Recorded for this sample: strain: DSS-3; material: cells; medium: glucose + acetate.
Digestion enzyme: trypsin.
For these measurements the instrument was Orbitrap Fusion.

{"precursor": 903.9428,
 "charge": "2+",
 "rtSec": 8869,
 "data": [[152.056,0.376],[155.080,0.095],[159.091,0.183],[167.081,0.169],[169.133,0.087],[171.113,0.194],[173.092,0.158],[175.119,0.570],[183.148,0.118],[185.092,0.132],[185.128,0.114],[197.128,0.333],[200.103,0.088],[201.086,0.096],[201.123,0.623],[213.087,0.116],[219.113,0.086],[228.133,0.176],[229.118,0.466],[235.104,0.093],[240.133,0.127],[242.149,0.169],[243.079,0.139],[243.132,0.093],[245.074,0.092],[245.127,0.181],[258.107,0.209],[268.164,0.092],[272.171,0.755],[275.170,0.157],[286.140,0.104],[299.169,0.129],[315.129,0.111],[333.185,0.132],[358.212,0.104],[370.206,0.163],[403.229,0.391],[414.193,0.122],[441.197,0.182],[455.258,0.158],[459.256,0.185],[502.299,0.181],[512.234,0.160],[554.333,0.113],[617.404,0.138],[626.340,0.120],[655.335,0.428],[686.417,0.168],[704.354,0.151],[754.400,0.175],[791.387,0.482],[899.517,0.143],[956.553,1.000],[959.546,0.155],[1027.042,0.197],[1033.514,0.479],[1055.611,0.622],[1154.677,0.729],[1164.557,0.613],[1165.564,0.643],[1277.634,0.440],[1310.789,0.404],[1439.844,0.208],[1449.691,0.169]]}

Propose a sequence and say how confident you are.
DLETALMELSEELASR
Confidence: 0.99

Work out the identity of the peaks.
y1 175.119
a2 201.123
b2 229.118
y2-NH3 245.127
y3 333.185
b4-H2O 441.197
b5-H2O 512.234
y6 704.354
y7 791.387
y9 1033.514
y10 1164.557
y10+i 1165.564
y11 1277.634